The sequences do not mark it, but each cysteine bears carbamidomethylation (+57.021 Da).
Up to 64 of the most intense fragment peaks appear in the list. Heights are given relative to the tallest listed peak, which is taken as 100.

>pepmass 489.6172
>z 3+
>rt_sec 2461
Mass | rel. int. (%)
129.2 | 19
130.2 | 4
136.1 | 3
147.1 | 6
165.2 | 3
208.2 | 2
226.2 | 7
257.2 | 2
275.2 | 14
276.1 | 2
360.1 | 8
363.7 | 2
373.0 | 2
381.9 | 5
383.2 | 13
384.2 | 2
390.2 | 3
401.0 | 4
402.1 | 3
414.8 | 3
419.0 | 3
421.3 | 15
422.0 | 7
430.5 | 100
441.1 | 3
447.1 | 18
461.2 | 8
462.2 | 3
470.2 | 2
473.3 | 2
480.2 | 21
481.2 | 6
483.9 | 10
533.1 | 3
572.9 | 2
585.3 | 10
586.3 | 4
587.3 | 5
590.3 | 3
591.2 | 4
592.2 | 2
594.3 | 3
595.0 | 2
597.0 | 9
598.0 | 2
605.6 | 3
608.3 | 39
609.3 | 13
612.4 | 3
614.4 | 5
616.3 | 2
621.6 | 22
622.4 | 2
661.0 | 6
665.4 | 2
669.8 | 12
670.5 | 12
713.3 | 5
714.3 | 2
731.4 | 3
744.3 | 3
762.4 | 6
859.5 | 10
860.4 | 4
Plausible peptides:
1. KPPGLDPPFKDKK [99%]
Modifications: none | Chemical formula: C69H111N17O18 | Calculated mass: 1465.8293 Da | Cleavages seen: 9 of 12 | Precursor neutral mass: 1465.830 Da | Order taken from the database: G4-D6, F9-K10
Fragment matches:
- 147.1: y(1)
- 275.2: y(2)
- 390.2: y(3)
- 665.4: y(5)
- 762.4: y(6)
- 859.5: y(7)
- 430.5: y(7)^2+
- 572.9: y(10)^2+
- 621.6: y(11)^2+
- 669.8: y(12)^2+
- 447.1: y(12)^3+
- 226.2: b(2)
- 608.3: b(6)
- 360.1: b(10)^3+
- 597.0: b(11)^2+
- 257.2: y(2)-18
- 421.3: y(7)-18^2+
- 590.3: b(6)-18
- 129.2: y(1)-18 or y(2)-18^2+
- 483.9: p-18^3+
- 609.3: b(6) isotope
- 860.4: y(7) isotope

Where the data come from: The proteins were cleaved with trypsin. Tandem mass spectra were obtained by HCD. Fragment tolerance: 0.5 m/z.